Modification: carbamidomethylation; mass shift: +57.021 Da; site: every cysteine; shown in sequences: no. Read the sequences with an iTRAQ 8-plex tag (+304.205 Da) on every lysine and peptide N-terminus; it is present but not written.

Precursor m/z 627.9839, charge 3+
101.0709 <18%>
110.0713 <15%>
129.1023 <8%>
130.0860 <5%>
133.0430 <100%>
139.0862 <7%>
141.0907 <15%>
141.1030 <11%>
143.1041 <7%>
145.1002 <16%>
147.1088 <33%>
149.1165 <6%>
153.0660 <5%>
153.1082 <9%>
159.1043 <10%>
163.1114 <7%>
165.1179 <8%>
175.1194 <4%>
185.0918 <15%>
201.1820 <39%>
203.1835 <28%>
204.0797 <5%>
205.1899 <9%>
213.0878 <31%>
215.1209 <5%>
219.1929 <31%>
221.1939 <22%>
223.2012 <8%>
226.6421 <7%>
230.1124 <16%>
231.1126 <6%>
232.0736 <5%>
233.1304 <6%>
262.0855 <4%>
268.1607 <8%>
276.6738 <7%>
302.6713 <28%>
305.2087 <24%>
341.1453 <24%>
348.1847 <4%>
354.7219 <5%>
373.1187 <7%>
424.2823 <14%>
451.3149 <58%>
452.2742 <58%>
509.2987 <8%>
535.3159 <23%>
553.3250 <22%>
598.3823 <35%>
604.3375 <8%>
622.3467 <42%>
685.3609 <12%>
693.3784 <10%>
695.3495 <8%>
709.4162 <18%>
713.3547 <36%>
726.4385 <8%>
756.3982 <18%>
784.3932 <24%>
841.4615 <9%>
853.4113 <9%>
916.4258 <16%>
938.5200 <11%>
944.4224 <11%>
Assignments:
m/z 451.31: y1
m/z 598.38: y2
m/z 726.44: y3
m/z 841.46: y4
m/z 938.52: y5
m/z 452.27: b1
m/z 553.33: b2
m/z 713.35: b3
m/z 784.39: b4
m/z 944.42: b5
m/z 709.42: y3-NH3
m/z 535.32: b2-H2O
m/z 695.35: b3-H2O
m/z 424.28: a1
m/z 685.36: a3
m/z 756.40: a4
m/z 916.43: a5
m/z 341.15: int PDQ
m/z 101.07: imm Q
m/z 133.04: imm C(cam)
m/z 305.21: cleaved tag
Best candidate: FTCACPDQFK
Est. probability: 99%
Other possibilities: n/a
Chemical formula: C69[13C]14H128N20[15N]2O23S2
Theoretical neutral mass: 1880.9374 Da
Backbone bonds with an ion: 9 of 9
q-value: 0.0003
Measured neutral mass: 1880.930 Da
Stretches of unproven order: none

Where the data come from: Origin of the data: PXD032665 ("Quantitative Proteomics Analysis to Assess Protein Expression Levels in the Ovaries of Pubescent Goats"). Species: Capra hircus. Recorded for this sample: strain: Anhui white goat; material: ovary; itraq mix: prepubertal and pubertal ovaries. Digestion of the proteins employed trypsin. The instrument was Q Exactive HF.